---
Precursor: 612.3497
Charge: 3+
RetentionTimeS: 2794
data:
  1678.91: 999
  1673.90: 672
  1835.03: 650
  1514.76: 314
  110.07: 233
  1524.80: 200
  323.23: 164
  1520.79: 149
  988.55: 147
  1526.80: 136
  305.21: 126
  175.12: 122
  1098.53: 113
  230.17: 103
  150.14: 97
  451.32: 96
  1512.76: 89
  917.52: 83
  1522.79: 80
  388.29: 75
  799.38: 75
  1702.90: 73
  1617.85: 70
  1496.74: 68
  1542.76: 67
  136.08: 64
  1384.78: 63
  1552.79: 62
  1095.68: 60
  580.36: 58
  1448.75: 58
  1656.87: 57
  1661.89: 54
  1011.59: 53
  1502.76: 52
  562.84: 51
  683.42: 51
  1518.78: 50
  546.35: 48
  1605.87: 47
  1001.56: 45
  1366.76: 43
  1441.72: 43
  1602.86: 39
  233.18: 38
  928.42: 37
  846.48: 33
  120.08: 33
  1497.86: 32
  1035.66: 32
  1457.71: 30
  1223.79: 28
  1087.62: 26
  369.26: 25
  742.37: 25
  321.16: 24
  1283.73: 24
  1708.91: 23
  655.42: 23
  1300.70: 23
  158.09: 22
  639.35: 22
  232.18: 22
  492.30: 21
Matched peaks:
- immonium Y, 136.08
- y1-NH3, 158.09
- y1, 175.12
- cleaved tag, 305.21
- y2-NH3, 321.16
- b1++, 369.26
- y5, 639.35
- y6, 799.38
- y7, 928.42
- y9, 1098.53
- b6, 1283.73
- b7-H2O, 1366.76
- b7, 1384.78
- b8, 1497.86
- precursor, 1835.03
Best match: [TMTpro]-K[TMTpro]GLEC[Carbamidomethyl]STLYR - high, 90%
Modifications: a TMTpro tag on the N-terminus, a TMTpro tag on K1 and carbamidomethylation on C5; Chemical formula: C68[13C]14H137N17[15N]4O23S; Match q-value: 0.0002; From protein: Phosphatidylinositol 3-kinase regulatory subunit alpha (Pik3r1, Q63787); Location: 142-151; Species: Rattus norvegicus; Precursor neutral mass: 1834.027 Da

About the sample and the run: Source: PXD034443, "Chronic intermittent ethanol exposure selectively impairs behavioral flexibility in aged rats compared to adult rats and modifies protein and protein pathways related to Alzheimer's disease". Sample from Rattus norvegicus. Sample details: material: hippocampus; time: young adult (8 weeks old at start); tmt mix: ethanol gavage and water gavage rats; fraction: 11. Digestion: trypsin. The instrument was Q Exactive HF.